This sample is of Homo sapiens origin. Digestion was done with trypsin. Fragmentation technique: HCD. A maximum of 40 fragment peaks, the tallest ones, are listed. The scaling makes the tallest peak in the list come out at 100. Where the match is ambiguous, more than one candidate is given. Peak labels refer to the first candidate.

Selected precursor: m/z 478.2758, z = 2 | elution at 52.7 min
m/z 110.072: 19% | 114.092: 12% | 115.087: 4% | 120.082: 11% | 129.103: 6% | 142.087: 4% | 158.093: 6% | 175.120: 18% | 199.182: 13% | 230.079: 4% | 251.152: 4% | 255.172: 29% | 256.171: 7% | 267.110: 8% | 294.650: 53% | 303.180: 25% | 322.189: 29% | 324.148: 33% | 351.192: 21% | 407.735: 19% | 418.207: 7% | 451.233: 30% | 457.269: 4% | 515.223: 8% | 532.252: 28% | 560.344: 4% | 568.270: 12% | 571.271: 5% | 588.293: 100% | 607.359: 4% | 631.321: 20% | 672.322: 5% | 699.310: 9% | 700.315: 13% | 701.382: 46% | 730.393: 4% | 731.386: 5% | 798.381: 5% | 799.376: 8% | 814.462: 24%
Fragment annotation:
| m/z | ion |
|---|---|
| 110.072 | imm. H |
| 114.092 | a1 |
| 120.082 | imm. F |
| 142.087 | b1 |
| 158.093 | y1-NH3 |
| 175.120 | y1 |
| 251.152 | IH internal |
| 255.172 | b2 |
| 267.110 | HE internal |
| 294.650 | y4++ |
| 322.189 | y2 |
| 351.192 | y5++ |
| 407.735 | y6++ |
| 451.233 | y3 |
| 571.271 | y4-NH3 |
| 588.293 | y4 |
| 701.382 | y5 |
| 814.462 | y6 |
Match: [Acetyl]-VLIHEFR (firm)
Modifications: acetylation on the N-terminus
Elemental formula: C45H70N12O11
Calculated mass: 954.5287 Da
Intensity explained: 66%
Backbone bonds with an ion: 6 of 6
Taxon: Homo sapiens
Measured neutral mass: 954.537 Da